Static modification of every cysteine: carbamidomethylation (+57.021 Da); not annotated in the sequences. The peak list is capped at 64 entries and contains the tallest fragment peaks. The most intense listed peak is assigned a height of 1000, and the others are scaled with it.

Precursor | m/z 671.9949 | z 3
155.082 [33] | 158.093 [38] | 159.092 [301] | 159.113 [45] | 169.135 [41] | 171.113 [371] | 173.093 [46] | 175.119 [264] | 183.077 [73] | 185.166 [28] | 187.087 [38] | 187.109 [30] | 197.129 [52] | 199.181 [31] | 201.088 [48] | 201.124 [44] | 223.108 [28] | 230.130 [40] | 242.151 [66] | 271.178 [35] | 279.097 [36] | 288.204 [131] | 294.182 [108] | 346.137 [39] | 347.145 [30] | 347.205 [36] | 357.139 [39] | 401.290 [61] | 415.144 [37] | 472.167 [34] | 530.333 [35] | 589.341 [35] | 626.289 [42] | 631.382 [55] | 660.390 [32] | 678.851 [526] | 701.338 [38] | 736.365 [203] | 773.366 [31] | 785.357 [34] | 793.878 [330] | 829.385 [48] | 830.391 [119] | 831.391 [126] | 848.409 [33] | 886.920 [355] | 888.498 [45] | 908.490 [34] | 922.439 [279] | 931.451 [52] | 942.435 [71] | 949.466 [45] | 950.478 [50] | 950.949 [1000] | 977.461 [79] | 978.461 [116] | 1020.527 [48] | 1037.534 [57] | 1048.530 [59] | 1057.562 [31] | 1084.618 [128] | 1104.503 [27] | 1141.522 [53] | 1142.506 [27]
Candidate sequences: {"IGAWDDYRENYTELLR": 0.99}
Formula: C90H132N24O29
Monoisotopic mass: 2012.9592 Da
Matched intensity: 66%
Residues whose order the peaks leave open: Y7-R8, N10-Y11
Explained peaks: 950.949 -> y15²⁺ | 678.851 -> y10²⁺ | 171.113 -> b2 | 886.920 -> y13²⁺ | 793.878 -> y12²⁺ | 159.092 -> imm W | 922.439 -> y14²⁺ | 175.119 -> y1 | 736.365 -> y11²⁺ | 288.204 -> y2 | 942.435 -> y15-NH3²⁺ | 242.151 -> b3 | 401.290 -> y3 | 1037.534 -> y8 | 631.382 -> y5 | 158.093 -> y1-NH3 | 279.097 -> int DY | 530.333 -> y4 | 271.178 -> y2-NH3 | 908.490 -> y7

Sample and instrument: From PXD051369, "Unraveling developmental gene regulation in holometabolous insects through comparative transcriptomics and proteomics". The sample was sourced from Bombyx mori. Recorded for this sample: material: whole animal; time: pupa, day 3 post-pupation; stage: pupa. Digest: trypsin. The instrument in this experiment was Orbitrap Exploris 480; ions were fragmented by HCD.